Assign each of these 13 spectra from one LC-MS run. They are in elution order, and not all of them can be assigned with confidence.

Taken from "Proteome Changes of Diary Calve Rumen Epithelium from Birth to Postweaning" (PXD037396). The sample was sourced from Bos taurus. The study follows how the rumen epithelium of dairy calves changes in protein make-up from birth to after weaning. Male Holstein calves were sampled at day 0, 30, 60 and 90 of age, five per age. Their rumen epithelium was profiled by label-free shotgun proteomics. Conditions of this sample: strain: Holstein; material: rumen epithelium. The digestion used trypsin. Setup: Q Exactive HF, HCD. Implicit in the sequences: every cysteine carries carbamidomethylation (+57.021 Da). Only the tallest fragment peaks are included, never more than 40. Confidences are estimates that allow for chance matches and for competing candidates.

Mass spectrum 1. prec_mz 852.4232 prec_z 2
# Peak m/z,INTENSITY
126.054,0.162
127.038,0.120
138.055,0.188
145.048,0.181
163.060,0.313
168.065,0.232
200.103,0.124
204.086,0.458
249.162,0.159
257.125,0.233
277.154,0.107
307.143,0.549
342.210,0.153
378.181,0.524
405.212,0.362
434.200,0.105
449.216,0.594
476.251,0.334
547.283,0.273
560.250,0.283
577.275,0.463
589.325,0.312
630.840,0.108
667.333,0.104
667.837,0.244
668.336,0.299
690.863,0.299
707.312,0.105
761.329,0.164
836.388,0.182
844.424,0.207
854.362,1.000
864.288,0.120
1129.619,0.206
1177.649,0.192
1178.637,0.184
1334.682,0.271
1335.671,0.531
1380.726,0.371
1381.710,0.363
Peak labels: nothing assigned
Best match: no confident match
Measured neutral mass: 1702.832 Da

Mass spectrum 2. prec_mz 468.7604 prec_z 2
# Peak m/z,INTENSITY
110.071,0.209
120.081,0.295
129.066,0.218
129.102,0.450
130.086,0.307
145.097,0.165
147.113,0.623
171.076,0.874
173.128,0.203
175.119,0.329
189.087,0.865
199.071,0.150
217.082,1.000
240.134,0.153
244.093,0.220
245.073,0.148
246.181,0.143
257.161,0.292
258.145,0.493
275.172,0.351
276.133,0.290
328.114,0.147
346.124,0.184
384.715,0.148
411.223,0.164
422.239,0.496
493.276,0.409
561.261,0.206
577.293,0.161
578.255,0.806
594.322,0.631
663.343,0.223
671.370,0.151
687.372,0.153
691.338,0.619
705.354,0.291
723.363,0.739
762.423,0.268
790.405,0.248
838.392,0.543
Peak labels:
* 147.113 = y1 +K
* 246.181 = y2 +V
* 578.255 = b4
* 691.338 = b5 +I
* 790.405 = b6 +V
* 129.102 = y1-H2O
* 130.086 = y1-NH3
* 663.343 = a5
Best match: RYEEIVK (prob. 0.35)
Measured neutral mass: 935.506 Da

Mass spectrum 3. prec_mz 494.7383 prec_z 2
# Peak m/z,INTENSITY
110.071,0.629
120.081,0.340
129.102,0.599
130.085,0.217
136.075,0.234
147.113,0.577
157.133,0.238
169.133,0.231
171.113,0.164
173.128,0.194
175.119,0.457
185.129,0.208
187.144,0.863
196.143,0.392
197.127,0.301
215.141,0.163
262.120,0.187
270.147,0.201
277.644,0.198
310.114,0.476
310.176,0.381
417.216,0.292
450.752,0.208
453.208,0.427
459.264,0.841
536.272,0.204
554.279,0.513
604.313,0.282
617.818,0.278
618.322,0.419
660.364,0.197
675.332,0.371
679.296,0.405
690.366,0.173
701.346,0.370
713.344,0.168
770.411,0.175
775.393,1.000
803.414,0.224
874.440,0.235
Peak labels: nothing assigned
Best match: not identified
Measured neutral mass: 987.462 Da

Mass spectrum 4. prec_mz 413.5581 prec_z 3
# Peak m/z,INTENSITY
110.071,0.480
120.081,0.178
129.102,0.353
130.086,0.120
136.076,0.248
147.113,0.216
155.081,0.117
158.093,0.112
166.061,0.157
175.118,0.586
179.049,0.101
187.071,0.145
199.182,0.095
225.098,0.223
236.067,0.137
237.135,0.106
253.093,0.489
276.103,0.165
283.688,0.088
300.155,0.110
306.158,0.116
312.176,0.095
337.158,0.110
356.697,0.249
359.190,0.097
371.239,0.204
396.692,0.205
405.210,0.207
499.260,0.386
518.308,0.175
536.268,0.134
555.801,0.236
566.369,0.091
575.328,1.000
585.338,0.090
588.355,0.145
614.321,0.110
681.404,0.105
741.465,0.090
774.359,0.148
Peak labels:
* 175.118 = y1 +R
* 312.176 = y2 +H
* 499.260 = y8^2
* 555.801 = y9^2 +L
* 158.093 = y1-NH3
* 110.071 = Imm-H
Best match: GALSALREEHR (prob. 0.75)
Measured neutral mass: 1237.652 Da

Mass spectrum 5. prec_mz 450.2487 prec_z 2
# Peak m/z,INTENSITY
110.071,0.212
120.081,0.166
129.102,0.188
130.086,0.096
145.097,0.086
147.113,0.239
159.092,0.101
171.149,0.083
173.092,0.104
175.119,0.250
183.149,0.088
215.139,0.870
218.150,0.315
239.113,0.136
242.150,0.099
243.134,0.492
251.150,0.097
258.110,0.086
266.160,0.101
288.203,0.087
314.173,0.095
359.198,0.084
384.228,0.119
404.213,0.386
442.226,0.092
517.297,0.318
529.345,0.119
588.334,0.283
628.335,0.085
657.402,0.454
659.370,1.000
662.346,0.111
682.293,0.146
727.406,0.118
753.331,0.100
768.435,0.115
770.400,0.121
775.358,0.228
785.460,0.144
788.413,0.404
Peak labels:
* 175.119 = y1 +R
* 727.406 = y6
* 173.092 = b2 +TA
* 628.335 = b6
* 145.097 = a2
Best match: TAVENLPR (prob. 0.35)
Measured neutral mass: 898.483 Da

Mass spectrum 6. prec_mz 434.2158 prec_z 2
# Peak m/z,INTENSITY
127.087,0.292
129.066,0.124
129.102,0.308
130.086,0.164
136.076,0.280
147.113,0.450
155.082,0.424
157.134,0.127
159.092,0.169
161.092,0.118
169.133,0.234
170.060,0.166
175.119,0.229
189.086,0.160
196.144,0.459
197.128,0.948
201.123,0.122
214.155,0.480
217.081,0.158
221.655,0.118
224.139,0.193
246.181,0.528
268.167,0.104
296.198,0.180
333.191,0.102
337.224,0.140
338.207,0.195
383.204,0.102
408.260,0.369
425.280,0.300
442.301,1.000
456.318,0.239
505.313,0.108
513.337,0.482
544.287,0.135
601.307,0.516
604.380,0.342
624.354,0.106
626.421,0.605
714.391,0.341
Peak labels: nothing assigned
Best match: none found
Measured neutral mass: 866.417 Da

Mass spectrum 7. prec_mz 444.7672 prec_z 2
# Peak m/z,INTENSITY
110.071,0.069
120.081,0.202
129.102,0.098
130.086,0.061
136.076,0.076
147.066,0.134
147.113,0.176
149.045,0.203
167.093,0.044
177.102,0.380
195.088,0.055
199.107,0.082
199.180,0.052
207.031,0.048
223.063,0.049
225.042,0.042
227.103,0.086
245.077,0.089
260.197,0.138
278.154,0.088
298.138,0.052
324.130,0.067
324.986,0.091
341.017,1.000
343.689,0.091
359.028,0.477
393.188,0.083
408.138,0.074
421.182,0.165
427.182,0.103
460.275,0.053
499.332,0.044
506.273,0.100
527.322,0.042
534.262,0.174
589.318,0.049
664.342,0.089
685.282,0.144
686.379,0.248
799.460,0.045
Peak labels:
* 147.113 = y1 +K
* 260.197 = y2 +L
* 129.102 = y1-H2O
* 130.086 = y1-NH3
Best match: KLNCLLK (prob. 0.35); else KGDIVDIK picked at isotope +1 (prob. 0.05)
More than one sequence is compatible with the scan.
Measured neutral mass: 887.520 Da

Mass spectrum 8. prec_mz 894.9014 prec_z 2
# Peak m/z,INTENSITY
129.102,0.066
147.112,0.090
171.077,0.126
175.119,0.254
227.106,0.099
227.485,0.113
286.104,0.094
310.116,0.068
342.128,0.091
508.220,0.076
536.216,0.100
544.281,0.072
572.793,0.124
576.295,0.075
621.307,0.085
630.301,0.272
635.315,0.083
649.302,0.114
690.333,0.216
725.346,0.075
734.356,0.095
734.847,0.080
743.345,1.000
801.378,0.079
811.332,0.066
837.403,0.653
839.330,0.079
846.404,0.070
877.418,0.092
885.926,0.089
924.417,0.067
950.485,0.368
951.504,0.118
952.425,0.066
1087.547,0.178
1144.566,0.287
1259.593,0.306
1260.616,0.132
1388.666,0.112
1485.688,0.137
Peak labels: nothing assigned
Best match: unknown
Measured neutral mass: 1787.788 Da

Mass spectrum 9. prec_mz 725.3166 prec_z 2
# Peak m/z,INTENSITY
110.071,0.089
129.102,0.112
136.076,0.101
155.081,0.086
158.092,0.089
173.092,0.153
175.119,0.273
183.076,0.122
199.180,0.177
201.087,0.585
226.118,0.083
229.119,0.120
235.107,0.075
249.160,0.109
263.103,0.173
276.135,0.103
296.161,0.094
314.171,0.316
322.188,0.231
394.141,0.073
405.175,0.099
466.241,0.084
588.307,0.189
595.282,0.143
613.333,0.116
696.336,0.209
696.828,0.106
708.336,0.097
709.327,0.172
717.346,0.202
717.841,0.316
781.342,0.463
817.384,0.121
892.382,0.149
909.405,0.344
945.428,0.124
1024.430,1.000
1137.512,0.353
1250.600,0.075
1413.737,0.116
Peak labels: nothing assigned
Best match: none found
Measured neutral mass: 1448.619 Da

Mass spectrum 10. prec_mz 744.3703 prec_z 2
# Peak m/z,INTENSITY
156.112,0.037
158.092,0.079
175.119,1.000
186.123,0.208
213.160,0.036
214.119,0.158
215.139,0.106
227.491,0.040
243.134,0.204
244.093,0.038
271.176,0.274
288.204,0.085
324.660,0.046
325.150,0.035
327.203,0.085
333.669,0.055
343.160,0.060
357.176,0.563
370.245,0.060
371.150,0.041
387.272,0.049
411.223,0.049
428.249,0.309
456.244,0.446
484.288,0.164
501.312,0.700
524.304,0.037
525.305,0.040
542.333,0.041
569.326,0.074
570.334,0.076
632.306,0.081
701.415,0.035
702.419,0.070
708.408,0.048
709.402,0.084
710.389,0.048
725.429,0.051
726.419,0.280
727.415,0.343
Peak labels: nothing assigned
Best match: unknown
Measured neutral mass: 1486.726 Da

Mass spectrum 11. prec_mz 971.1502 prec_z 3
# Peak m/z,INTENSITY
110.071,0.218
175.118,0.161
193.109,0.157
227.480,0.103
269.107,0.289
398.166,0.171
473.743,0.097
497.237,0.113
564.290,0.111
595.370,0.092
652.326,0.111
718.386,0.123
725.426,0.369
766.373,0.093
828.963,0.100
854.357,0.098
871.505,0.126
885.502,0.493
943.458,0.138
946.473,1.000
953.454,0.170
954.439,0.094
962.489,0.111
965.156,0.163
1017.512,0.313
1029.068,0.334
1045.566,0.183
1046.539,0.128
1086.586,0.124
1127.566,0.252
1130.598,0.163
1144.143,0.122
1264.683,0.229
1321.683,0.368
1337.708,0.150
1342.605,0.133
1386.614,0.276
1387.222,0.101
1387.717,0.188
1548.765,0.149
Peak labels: nothing assigned
Best match: none found
Measured neutral mass: 2910.429 Da

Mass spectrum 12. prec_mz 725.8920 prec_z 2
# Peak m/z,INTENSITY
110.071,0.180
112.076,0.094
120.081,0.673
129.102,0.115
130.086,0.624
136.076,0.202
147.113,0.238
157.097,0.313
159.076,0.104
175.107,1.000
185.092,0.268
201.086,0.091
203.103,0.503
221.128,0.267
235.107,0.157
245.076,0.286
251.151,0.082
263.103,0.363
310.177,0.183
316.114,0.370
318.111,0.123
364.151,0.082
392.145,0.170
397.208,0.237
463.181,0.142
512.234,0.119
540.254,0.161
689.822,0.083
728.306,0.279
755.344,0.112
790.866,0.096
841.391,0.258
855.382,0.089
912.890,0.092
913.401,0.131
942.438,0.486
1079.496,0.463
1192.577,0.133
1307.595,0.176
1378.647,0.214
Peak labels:
* 147.113 = y1 +K
* 129.102 = y1-H2O
* 130.086 = y1-NH3
* 136.076 = Imm-Y
Best match: GLSYEEIVTQALK (prob. 0.40); else KAGQERPSVTSYK (prob. 0.10)
More than one sequence is compatible with the scan.
Measured neutral mass: 1449.769 Da
Probable co-eluting peptide: TTFDEAMADLHTLSEDSYK (3+), giving b2 203.103, y2 310.177, y3 397.208, y4 512.234, y6 728.306, y7 841.391, y8 942.438, y9 1079.496, y10 1192.577, y12 1378.647

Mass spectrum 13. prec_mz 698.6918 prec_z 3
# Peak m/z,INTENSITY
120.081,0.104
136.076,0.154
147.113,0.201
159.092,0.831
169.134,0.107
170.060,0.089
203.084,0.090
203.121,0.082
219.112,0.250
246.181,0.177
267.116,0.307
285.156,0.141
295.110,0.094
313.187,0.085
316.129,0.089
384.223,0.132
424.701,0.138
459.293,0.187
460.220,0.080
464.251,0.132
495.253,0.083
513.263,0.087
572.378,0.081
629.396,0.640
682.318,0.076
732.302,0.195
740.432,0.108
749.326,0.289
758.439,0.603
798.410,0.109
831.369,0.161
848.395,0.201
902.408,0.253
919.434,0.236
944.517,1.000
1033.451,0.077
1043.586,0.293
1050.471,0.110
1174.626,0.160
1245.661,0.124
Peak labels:
* 147.113 = y1 +K
* 246.181 = y2 +V
* 459.293 = y4 +NV
* 572.378 = y5 +L
* 629.396 = y6 +G
* 758.439 = y7 +E
* 944.517 = y8 +W
* 1043.586 = y9 +V
* 1174.626 = y10 +M
* 1245.661 = y11 +A
* 295.110 = b2 +YM
* 749.326 = b7
* 848.395 = b8 +V
* 919.434 = b9 +A
* 1050.471 = b10 +M
* 740.432 = y7-H2O
* 464.251 = y8-NH3^2
* 732.302 = b7-NH3
* 831.369 = b8-NH3
* 902.408 = b9-NH3
* 1033.451 = b10-NH3
* 267.116 = a2
* 203.084 = internal-AM
* 285.156 = internal-GLN
* 313.187 = internal-NVV
* 316.129 = internal-WE
* 384.223 = internal-GLNV
* 136.076 = Imm-Y
* 159.092 = Imm-W
Best match: YMNSGPVVAMVWEGLNVVK picked at isotope +1 (prob. 0.90)
Elemental formula: C95H149N23O26S2
Matched intensity: 86%
Measured neutral mass: 2093.054 Da (M+1 peak)